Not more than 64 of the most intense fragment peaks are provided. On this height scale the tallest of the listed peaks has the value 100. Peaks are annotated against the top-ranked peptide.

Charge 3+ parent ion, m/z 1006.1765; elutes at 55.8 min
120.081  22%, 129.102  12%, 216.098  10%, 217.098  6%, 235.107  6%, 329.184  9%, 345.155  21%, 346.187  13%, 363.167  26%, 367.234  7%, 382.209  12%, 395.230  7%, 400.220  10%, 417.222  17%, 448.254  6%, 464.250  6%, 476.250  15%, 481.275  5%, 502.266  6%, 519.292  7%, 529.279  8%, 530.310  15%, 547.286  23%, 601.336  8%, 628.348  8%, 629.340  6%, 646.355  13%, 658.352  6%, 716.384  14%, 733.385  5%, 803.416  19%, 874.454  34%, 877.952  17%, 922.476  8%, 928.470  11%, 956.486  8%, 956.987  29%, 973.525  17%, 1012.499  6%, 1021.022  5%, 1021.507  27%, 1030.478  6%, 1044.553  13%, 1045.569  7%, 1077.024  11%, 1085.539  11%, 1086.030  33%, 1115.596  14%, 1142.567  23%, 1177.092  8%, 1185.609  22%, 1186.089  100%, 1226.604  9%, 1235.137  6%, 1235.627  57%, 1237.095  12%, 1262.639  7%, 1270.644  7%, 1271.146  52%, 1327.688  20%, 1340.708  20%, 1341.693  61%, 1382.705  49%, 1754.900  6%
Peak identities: imm. F = 120.081; internal SQ = 216.098; b2-H2O = 217.098; b2 = 235.107; internal SQL = 329.184; b3-H2O = 345.155; y4 = 346.187; b3 = 363.167; internal SQLA = 400.220; y5 = 417.222; a4 = 448.254; b4 = 476.250; a5 = 519.292; b5-H2O = 529.279; y6 = 530.310; b5 = 547.286; b6-H2O = 628.348; b6 = 646.355; y7 = 716.384; b7 = 733.385; y8 = 803.416; y9 = 874.454; y20(2+) = 877.952; y21(2+) = 928.470; y10-NH3 = 956.486; y22(2+) = 956.987; y10 = 973.525; y23-H2O(2+) = 1012.499; y23(2+) = 1021.507; y11 = 1044.553; y24-H2O(2+) = 1077.024; y24(2+) = 1086.030; y12 = 1115.596; y25(2+) = 1142.567; y26-H2O(2+) = 1177.092; y26(2+) = 1186.089; y27(2+) = 1235.627; b12 = 1262.639; y28(2+) = 1271.146; y29(2+) = 1327.688; y14 = 1341.693; y30-H2O(2+) = 1382.705; y20 = 1754.900
Leading candidate: FSQLAVSLEEGTGGGGGKPQ(+0.98)AAVASWLAGGGR - 99%
Formula: C131H206N38O44 | Calculated monoisotopic mass: 3015.5050 Da | Error: +0.9 ppm | Explained intensity: 82% | Bond coverage: 21 of 31 | Neutral mass: 3015.508 Da | Order not fixed by the main ion series: F1-S2, G13-K18, P19-Q20, G29-R32

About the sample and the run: In terms of species, the sample is from Homo sapiens. Spectra were acquired by HCD fragmentation.